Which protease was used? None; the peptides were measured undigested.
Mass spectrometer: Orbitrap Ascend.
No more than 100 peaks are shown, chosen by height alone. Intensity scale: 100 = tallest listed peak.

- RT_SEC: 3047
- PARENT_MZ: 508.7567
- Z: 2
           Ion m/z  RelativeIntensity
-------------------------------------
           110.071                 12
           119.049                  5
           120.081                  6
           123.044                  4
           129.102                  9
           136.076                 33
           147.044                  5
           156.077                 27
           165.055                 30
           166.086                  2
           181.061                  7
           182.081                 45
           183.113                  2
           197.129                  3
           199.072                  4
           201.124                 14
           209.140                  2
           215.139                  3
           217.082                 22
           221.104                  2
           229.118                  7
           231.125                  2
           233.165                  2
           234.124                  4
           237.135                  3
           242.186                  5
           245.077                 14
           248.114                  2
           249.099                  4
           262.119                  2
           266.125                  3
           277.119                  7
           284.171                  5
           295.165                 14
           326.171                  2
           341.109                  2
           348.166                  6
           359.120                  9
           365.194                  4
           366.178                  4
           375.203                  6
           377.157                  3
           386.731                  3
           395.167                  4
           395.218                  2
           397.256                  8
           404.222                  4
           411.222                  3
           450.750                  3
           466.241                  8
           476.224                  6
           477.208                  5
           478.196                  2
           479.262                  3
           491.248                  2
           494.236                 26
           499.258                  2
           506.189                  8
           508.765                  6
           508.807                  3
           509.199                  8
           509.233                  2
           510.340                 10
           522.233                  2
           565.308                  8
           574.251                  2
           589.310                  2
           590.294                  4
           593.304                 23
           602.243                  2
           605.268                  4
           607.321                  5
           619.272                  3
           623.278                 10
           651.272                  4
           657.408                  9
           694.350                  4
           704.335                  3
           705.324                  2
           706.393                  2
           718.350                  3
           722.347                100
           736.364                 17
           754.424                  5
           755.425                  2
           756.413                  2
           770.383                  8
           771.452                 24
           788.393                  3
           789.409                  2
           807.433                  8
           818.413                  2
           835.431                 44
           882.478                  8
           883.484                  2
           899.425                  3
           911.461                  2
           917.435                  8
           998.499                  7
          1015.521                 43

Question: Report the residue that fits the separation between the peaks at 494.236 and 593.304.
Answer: The gap is 99.068, which matches valine (V), residue mass 99.068.

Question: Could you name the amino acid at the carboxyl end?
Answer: Tyrosine, i.e. Y.

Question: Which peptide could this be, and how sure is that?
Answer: VEQHVELY, probability 99%

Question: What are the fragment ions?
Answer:
y1	182.08
y2	295.17
y6	788.39
y7	917.44
b2	229.12
b4	494.24
b5	593.30
b6	722.35
b7	835.43
y6-H2O	770.38
y7-H2O	899.43
b4-H2O	476.22
b4-NH3	477.21
b6-H2O	704.34
b6-NH3	705.32
b7-NH3	818.41
a2	201.12
a4	466.24
a5	565.31
a6	694.35
a7	807.43
internal HV-CO	209.14
internal HV	237.14
internal QH	266.13
internal HVE-H2O	348.17
internal QHV	365.19
internal HVE	366.18
internal EQH-H2O	377.16
internal EQH	395.17
internal HVEL	479.26
Imm-H	110.07
Imm-Y	136.08
Probable co-eluting peptide: DENFILKH [z=2] - y1 156.08, b2 245.08, y2 284.17, b3 359.12, y3 397.26, b4 506.19, y4 510.34, b5 619.27, y5 657.41, y6 771.45